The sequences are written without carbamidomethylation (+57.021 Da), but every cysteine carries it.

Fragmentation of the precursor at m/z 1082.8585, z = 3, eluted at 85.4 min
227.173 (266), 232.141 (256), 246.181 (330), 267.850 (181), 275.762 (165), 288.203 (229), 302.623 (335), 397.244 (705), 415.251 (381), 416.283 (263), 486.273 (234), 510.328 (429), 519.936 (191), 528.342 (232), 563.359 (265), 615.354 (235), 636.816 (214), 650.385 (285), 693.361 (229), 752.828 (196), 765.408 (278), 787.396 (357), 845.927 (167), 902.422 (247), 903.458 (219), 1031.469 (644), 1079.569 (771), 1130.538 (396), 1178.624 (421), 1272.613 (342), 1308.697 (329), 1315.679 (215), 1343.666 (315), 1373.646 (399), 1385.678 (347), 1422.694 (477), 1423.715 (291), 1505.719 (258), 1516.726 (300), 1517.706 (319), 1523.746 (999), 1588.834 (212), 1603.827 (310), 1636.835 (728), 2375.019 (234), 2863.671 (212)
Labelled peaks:
mz,ion
232.141,y2
486.273,b4
615.354,y6
636.816,b11^2
693.361,b12^2
787.396,y8
902.422,y9
1031.469,y10
1130.538,y11
1272.613,b11
1373.646,y13
1516.726,b13
1517.706,y15
Putative peptide: DLTRPFQEGIDLMVNGSGWVEDGDGNIVGR, 0.90
Chemical formula: C139H216N40O48S
Monoisotopic mass: 3245.5411 Da
Precursor error: +3.9 ppm
Explained intensity: 27%
Bond coverage: 12 of 29
Protein match: DUF6987 domain-containing protein (ASPBRDRAFT_130294, A0A1L9UDQ2)
Organism: Aspergillus brasiliensis
Precursor neutral mass: 3245.554 Da
Likely co-fragmented peptide: ILTSILTDEVSNLDSFGIVK (2+, m/z 1082.60): b2 227.173, y2 246.181, b4 415.251, y4 416.283, y6 650.385, y7 765.408, y10 1079.569, y14 1523.746, y15 1636.835

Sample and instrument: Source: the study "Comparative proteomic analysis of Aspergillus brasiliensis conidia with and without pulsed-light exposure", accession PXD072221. The origin of the sample is Aspergillus brasiliensis CBS 101740. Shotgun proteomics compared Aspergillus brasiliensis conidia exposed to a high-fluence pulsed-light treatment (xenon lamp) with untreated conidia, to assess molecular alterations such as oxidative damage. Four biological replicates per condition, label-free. Recorded for this sample: strain: CBS 101740; material: conidia; treatment: untreated control; dose: 0 J/cm2. Protease for the digest: trypsin. Spectra from Q Exactive HF.